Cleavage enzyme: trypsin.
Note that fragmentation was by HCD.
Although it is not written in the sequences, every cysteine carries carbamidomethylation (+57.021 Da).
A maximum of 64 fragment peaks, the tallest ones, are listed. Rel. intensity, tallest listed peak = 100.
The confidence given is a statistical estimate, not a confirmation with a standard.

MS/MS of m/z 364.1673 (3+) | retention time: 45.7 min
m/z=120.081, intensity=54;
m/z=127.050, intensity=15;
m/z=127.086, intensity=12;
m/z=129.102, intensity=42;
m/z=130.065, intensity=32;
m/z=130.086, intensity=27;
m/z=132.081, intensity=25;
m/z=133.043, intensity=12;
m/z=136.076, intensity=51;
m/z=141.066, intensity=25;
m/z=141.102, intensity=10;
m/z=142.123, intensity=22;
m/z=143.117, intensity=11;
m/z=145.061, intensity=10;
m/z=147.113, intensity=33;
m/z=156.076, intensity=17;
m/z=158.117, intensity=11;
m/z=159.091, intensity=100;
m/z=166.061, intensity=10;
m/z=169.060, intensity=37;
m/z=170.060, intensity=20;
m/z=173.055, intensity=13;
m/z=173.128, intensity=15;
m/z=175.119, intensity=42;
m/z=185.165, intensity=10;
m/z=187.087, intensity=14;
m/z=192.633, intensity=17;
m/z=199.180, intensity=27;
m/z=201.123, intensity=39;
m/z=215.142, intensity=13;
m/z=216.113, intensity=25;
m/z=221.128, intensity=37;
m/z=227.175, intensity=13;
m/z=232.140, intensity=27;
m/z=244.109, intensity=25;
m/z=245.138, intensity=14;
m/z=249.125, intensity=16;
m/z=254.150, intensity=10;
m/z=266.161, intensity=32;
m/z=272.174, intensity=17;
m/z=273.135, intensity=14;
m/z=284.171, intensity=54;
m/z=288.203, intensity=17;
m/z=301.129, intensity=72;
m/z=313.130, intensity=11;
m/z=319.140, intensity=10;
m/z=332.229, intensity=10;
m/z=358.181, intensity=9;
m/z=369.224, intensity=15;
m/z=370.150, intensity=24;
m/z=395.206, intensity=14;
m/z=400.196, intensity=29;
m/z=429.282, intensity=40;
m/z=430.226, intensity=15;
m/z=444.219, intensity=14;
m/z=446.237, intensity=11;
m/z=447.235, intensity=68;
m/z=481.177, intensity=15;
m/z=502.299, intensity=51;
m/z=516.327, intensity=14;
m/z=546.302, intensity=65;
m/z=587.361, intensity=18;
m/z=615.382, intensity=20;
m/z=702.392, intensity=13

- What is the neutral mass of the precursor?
  The calculation (m/z − 1.00728) × 3 returns 1089.480 Da.

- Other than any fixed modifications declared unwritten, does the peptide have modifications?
  The answer is no.

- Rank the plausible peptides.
  EGDGWVYHK
Match confidence: 99%

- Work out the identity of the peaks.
  159.091  imm(W)
447.235  y3
546.302  y4
284.171  y2
136.076  imm(Y)
129.102  y1-H2O
169.060  b2-H2O
147.113  y1
266.161  y2-H2O
400.196  int(VYH)
130.086  y1-NH3
395.206  y6^2
358.181  y5-NH3^2

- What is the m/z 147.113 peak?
  m/z 147.113 = y1; the last residue (K), charge 1+.

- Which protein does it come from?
  Oxysterol-binding protein-related protein 11 (OSBPL11, Q9BXB4), residues 726 to 734.

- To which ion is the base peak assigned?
  The ion imm(W) accounts for m/z 159.091: the immonium ion of tryptophan.

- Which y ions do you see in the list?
  y1, y2, y3, y4 and y6.